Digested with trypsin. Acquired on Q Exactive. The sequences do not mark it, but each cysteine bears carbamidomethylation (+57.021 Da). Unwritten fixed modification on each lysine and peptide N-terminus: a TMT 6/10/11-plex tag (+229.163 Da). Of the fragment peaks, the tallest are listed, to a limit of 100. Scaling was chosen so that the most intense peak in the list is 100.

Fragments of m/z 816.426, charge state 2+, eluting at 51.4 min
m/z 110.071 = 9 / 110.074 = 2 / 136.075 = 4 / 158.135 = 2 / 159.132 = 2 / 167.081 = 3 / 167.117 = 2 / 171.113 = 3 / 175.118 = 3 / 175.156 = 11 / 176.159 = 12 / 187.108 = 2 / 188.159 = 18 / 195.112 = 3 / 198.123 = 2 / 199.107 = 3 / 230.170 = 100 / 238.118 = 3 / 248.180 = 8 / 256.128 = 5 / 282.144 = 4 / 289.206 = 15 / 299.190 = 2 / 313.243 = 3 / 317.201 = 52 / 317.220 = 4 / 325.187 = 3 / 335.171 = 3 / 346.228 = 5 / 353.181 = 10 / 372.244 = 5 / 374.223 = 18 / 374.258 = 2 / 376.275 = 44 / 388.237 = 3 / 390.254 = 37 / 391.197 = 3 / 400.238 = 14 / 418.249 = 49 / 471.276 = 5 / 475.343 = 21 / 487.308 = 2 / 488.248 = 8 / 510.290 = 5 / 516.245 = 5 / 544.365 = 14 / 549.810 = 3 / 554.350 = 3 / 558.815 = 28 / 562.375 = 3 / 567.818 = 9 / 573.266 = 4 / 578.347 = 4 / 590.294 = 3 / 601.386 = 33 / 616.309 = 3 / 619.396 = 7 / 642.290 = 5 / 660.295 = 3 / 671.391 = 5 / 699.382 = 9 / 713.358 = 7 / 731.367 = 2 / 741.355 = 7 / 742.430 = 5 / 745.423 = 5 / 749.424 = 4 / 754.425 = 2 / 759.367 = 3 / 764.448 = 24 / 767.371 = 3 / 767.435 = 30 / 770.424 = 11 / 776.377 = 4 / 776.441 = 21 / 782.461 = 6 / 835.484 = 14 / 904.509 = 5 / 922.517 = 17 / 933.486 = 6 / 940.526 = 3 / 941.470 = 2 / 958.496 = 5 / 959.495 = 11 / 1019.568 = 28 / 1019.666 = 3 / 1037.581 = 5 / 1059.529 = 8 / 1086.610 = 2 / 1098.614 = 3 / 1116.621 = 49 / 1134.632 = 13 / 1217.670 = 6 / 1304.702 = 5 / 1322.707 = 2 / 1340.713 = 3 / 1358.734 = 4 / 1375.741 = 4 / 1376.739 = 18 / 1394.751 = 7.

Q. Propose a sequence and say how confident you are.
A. STPPSAYGS[Phospho]VK
Confidence: almost certain, 99%

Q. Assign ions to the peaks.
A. 136.075 -> Y immonium, 167.117 -> int(PP-CO), 171.113 -> int(TP-CO), 195.112 -> int(PP), 199.107 -> int(TP), 230.170 -> intact tag, 238.118 -> int(PSA-H2O), 256.128 -> int(PSA), 282.144 -> int(PPS), 289.206 -> a1, 317.201 -> b1, 353.181 -> int(PPSA), 376.275 -> y1, 390.254 -> a2, 400.238 -> b2-H2O, 418.249 -> b2, 475.343 -> y2, 487.308 -> a3, 510.290 -> y8-H3PO4++, 516.245 -> int(PPSAY), 544.365 -> y3-H3PO4, 558.815 -> y9-H3PO4++, 573.266 -> int(PPSAYG), 601.386 -> y4-H3PO4, 671.391 -> a5, 699.382 -> b5, 742.430 -> a6, 764.448 -> y5-H3PO4, 767.435 -> p-H3PO4++, 770.424 -> b6, 835.484 -> y6-H3PO4, 922.517 -> y7-H3PO4, 933.486 -> b7, 1019.568 -> y8-H3PO4, 1059.529 -> b9-H3PO4, 1116.621 -> y9-H3PO4, 1217.670 -> y10-H3PO4

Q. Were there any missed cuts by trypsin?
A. Zero.

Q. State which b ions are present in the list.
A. b1, b2, b5, b6 and b7.